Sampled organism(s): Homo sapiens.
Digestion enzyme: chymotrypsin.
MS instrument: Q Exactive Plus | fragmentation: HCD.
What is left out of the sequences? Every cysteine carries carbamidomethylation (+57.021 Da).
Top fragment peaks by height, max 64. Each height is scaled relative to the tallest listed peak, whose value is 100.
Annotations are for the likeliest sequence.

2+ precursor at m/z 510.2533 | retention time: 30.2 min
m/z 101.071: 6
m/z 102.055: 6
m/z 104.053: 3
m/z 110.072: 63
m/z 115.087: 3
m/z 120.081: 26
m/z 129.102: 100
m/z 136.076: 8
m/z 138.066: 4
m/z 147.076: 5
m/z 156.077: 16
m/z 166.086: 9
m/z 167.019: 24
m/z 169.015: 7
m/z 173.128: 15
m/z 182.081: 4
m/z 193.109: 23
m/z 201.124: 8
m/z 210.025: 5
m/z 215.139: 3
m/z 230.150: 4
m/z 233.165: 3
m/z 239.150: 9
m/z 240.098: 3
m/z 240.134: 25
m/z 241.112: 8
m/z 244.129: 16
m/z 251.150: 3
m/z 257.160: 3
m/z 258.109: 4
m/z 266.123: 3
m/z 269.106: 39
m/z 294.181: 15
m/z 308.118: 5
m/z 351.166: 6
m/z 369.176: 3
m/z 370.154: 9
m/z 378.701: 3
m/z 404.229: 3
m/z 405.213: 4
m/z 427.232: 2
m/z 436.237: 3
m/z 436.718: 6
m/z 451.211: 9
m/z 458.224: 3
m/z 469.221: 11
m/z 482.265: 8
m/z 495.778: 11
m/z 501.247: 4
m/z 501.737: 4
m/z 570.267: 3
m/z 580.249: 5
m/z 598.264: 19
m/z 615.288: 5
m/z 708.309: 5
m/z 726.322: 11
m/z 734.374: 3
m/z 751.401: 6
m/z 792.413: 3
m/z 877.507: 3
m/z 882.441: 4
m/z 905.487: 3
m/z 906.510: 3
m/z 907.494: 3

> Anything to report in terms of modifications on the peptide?
No modifications to list.

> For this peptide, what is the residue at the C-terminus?
Phenylalanine, written F.

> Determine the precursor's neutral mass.
Computed: 1018.492 Da. Method: (m/z − 1.00728) × 2.

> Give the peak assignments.
- y1+, 166.086
- y2+, 294.181
- y6+, 751.401
- y7+, 882.441
- b2+, 269.106
- b3+, 370.154
- b4+, 469.221
- b5+, 598.264
- b6+, 726.322
- y3-H2O+, 404.229
- y3-NH3+, 405.213
- y6-NH3+, 734.374
- b4-H2O+, 451.211
- b5-H2O+, 580.249
- b6-H2O+, 708.309
- a2+, 241.112
- a5+, 570.267
- parent-H2O++, 501.247
- parent-NH3++, 501.737
- TVEQ internal, 458.224
- imm Q, 101.071
- imm E, 102.055
- imm M, 104.053
- imm H, 110.072
- imm F, 120.081

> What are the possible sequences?
HMTVEQKF 99%